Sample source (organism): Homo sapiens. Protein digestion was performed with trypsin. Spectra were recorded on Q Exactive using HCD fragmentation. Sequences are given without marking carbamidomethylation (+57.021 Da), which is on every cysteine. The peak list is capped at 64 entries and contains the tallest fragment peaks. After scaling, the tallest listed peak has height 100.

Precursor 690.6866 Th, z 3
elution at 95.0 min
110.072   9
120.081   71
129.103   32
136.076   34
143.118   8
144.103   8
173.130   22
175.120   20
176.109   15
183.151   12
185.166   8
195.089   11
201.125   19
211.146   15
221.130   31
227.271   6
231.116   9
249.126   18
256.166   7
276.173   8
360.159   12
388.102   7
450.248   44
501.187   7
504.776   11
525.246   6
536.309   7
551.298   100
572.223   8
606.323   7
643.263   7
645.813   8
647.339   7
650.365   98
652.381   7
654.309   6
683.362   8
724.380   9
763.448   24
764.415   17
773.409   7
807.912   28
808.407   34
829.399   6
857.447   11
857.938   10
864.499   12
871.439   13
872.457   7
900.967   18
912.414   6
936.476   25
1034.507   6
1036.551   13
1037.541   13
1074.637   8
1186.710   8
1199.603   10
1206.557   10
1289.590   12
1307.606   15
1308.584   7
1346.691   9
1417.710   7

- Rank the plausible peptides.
  FTEFKAFYGDTLVTGFAR
Confidence in the match: very high
Close rivals: -

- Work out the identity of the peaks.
  y5+ (551.298) | y6+ (650.365) | immonium F (120.081) | y4+ (450.248) | immonium Y (136.076) | a2+ (221.130) | y7+ (763.448) | internal-VT-CO (173.130) | y1+ (175.120) | internal-VT (201.125) | b2+ (249.126) | y14-H2O++ (764.415) | b11+ (1307.606) | b7+ (871.439) | y10+ (1036.551) | b11-H2O+ (1289.590) | y8+ (864.499) | b3-H2O+ (360.159) | b10+ (1206.557) | y11+ (1199.603) | y12+ (1346.691) | b2-H2O+ (231.116) | b6+ (724.380) | internal-FK (276.173) | y14++ (773.409) | y13+ (1417.710) | b4+ (525.246) | b11++ (654.309) | b8+ (1034.507)

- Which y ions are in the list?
  y1, y4, y5, y6, y7, y8, y10, y11, y12, y13 and y14.